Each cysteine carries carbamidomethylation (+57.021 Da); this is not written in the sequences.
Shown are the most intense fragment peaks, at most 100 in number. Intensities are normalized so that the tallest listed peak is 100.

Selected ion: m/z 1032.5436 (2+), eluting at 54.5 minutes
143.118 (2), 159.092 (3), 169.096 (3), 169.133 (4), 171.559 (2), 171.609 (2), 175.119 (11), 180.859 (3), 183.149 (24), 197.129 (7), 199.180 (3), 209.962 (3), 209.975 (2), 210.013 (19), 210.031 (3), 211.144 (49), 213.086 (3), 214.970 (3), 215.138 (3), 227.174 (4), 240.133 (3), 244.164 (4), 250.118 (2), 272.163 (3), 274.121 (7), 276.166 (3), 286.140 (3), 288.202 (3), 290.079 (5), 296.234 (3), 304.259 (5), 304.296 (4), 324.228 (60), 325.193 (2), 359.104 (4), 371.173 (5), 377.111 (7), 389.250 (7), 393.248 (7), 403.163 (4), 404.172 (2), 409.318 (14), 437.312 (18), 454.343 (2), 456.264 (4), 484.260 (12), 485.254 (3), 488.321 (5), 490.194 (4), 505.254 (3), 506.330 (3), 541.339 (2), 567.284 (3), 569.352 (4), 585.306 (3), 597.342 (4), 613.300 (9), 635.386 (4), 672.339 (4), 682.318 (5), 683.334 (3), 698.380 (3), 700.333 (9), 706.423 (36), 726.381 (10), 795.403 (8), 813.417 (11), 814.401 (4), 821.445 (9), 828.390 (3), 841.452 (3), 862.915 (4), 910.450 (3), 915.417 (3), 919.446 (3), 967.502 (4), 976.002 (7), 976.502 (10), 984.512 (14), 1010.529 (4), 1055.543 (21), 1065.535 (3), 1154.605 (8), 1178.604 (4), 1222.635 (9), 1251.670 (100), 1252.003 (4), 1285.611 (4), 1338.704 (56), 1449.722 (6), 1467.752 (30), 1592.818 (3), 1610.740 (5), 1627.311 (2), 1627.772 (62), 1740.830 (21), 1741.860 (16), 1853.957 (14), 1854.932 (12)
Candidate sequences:
1. LPLLCESPVAYDAFVLTR, probability 99%
Elemental formula: C95H150N22O27S | Theoretical neutral mass: 2063.0761 Da | Mass error: -1.7 ppm | Share of listed intensity explained: 74% | Bond coverage: 17 of 17 | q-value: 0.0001 | Protein: HECT-type E3 ubiquitin transferase (TGGT1_295710, S7UJ61) | Residues: 178-195 | Organism: Toxoplasma gondii
Peak identities: 169.13 = int PV-CO, 175.12 = y1, 183.15 = a2, 197.13 = int PV, 199.18 = int LL-CO, 211.14 = b2, 215.14 = int LT, 227.17 = int LL, 274.12 = int LC, 276.17 = y2, 290.08 = int CE, 296.23 = a3, 324.23 = b3, 359.10 = int CES-H2O, 377.11 = int CES, 389.25 = y3, 403.16 = int LCE, 409.32 = a4, 437.31 = b4, 484.26 = int PLLC, 488.32 = y4, 490.19 = int LCES, 597.34 = b5, 613.30 = int PLLCE, 635.39 = y5, 700.33 = int PLLCES, 706.42 = y6, 726.38 = b6, 795.40 = b7-H2O, 813.42 = b7, 821.45 = y7, 976.00 = y17^2, 976.50 = y17^2 iso1, 984.51 = y8, 1055.54 = y9, 1154.61 = y10, 1251.67 = y11, 1338.70 = y12, 1449.72 = y13-H2O, 1467.75 = y13, 1610.74 = y14-NH3, 1627.77 = y14, 1853.96 = y16

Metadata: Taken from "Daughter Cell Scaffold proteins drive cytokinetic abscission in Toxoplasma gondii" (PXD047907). The sample under study is from Toxoplasma gondii GT1. Tachyzoite lysates immunoprecipitated with anti-HA (Protein A beads); inputs urea/trypsin digested, IPs digested with iST kit (Trypsin/LysC); nanoLC C18 90 min gradient on Q Exactive HF, DDA top20 HCD. Sample conditions: material: tachyzoites. Proteins were cut into peptides with trypsin.